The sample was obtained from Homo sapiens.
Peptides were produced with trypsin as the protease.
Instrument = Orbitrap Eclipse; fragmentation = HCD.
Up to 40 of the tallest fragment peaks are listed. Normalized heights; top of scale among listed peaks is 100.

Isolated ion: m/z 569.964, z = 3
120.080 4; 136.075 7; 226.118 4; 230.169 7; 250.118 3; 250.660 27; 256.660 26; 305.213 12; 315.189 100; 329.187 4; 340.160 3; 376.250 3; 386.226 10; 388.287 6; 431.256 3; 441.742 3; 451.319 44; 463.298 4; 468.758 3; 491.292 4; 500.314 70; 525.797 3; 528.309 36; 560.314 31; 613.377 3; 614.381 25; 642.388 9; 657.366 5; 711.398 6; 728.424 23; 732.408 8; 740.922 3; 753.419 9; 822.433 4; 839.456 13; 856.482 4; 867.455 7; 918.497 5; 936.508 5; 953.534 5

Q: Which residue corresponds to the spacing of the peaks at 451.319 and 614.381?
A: The spacing comes out at 163.062. That corresponds to tyrosine (Y), residue mass 163.063.

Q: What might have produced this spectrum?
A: [TMTpro]-WS[Phospho]PPQNYK[TMTpro] - high

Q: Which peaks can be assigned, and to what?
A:
136.075 Imm-Y
305.213 whole tag
340.160 internal-PQN
451.319 y1
463.298 a1
468.758 y5-17^2
491.292 b1
525.797 y6^2
560.314 b2-98
614.381 y2
657.366 b3-98
711.398 y3-17
728.424 y3
839.456 y4-17
856.482 y4
936.508 y5-17
953.534 y5